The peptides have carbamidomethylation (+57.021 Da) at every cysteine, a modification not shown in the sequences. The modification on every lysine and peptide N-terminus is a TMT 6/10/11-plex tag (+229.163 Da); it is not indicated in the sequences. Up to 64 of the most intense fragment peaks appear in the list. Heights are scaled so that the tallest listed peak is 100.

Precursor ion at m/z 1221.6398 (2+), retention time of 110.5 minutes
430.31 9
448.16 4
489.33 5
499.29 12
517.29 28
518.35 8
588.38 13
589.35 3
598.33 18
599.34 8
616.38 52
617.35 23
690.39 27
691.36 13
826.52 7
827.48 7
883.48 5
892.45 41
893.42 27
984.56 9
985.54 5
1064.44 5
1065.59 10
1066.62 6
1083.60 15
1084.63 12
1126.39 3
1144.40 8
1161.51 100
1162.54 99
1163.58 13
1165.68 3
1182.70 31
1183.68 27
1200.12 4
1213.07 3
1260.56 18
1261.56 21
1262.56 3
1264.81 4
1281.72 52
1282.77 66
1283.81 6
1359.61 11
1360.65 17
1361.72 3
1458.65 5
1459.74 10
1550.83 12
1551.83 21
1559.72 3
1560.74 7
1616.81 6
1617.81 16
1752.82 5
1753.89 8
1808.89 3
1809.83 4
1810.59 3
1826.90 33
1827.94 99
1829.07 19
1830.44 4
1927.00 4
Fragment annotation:
430.31	b2
448.16	y3
489.33	a3
499.29	b3-H2O
517.29	b3
518.35	b3 isotope
588.38	a4
598.33	b4-H2O
616.38	b4
617.35	b4 isotope
690.39	y5
691.36	y5 isotope
826.52	b6
883.48	b7
892.45	y7
893.42	y7 isotope
984.56	b8
985.54	b8 isotope
1064.44	y9
1065.59	b9-H2O
1083.60	b9
1084.63	b9 isotope
1144.40	y10-NH3
1161.51	y10
1165.68	b10-NH3
1182.70	b10
1183.68	b10 isotope
1260.56	y11
1281.72	b11
1359.61	y12
1458.65	y13
1550.83	b14
1559.72	y14
1616.81	y15
1752.82	b16
1808.89	y17-H2O
1826.90	y17
Potential peptides:
- EASVPLGTVVVPGDSDLELCR 99%
Modifications: only the fixed ones
Molecular formula: C102[13C]4H177N26[15N]O36S
Monoisotopic mass: 2441.2675 Da
Precursor error: -1.0 ppm
Matched intensity: 59%
Cleavages seen: 13 of 20
Source protein: Diacylglycerol kinase zeta (DGKZ, Q13574)
Protein positions: 668-688
Measured neutral mass: 2441.265 Da

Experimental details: Sample organism: Homo sapiens. The sample: fraction: 17. The enzyme used for digestion was trypsin. Recorded with CID fragmentation (instrument: Orbitrap Fusion Lumos). Low-resolution MS/MS; allow 0.5 m/z on fragment masses.